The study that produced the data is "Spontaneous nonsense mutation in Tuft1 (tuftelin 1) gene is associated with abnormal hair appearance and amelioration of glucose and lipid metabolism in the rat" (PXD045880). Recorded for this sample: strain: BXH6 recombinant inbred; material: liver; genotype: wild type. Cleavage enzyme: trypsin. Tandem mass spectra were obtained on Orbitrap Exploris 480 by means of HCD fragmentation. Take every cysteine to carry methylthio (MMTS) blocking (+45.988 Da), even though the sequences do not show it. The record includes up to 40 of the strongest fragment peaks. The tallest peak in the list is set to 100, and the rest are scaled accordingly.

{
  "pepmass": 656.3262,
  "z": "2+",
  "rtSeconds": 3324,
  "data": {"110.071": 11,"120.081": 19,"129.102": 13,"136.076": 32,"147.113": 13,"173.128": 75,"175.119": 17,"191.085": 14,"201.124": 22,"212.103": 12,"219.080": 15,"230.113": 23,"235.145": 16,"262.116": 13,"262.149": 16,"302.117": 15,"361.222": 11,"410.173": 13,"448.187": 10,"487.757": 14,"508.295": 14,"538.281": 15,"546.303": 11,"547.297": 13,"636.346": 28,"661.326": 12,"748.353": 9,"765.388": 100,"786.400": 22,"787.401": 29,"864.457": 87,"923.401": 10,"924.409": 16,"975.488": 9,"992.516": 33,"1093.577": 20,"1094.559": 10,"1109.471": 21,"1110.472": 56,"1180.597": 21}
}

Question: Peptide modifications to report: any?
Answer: Negative.

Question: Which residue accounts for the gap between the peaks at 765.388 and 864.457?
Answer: Delta = 99.069; match: valine (V) (residue mass 99.068).

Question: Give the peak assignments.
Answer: y6 = 765.388 | y7 = 864.457 | y8 = 992.516 | y5 = 636.346 | int. TQ = 230.113 | y10 = 1180.597 | imm(F) = 120.081 | y1 = 175.119 | y2 = 262.149 | b2 = 219.080 | b3-H2O = 302.117 | y9-H2O^2+ = 538.281 | a2 = 191.085 | y8-H2O^2+ = 487.757 | int. TQ-H2O = 212.103 | y3 = 361.222 | b4 = 448.187 | y8-NH3 = 975.488

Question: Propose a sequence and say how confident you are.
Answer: MSTQVEQFVSR
Chance of being right: 99%